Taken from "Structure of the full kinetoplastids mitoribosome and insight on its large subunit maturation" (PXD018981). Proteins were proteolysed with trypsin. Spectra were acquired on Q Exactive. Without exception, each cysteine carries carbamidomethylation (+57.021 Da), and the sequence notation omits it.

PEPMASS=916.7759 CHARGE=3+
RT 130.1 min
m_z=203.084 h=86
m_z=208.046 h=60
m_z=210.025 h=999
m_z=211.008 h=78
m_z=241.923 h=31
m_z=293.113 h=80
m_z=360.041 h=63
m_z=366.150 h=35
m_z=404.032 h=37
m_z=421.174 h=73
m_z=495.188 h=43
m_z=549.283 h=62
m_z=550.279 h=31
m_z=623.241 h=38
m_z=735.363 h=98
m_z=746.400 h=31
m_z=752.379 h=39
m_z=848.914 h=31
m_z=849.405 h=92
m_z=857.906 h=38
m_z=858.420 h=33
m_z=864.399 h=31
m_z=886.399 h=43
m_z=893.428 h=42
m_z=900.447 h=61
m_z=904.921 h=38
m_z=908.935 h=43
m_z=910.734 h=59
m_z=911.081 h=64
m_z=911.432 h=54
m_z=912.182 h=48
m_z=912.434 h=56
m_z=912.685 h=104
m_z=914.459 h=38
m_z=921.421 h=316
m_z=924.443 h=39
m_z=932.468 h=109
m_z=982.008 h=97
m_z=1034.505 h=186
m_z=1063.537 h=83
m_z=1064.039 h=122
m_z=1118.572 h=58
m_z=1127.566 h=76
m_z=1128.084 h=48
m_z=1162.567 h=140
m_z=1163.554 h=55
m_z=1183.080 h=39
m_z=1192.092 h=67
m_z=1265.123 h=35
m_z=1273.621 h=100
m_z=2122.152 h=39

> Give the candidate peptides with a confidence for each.
  AMYEQYVKEQTSKQLGEWATAMR - 0.99

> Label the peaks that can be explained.
921.421 y8+; 1034.505 y9+; 1162.567 y10+; 1064.039 y18++ isotope; 932.468 y16++; 1273.621 y21++; 735.363 y6+; 982.008 y17++; 849.405 b14-NH3++; 203.084 b2+; 1063.537 y18++; 293.113 YE internal; 1127.566 y19++; 421.174 YEQ internal; 1192.092 y20++; 549.283 y5+; 1118.572 y19-H2O++; 495.188 b4+; 1183.080 y20-H2O++; 623.241 b5+; 914.459 b15++; 857.906 b14++; 1265.123 y21-NH3++; 366.150 b3+; 848.914 b14-H2O++; 864.399 y7+

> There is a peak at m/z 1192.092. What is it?
The annotation at m/z 1192.092 is y20++, which stands for the last 20 residues (EQYVKEQTSKQLGEWATAMR), charge 2+.

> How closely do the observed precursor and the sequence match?
Theoretical m/z 916.7755; mass error +0.4 ppm.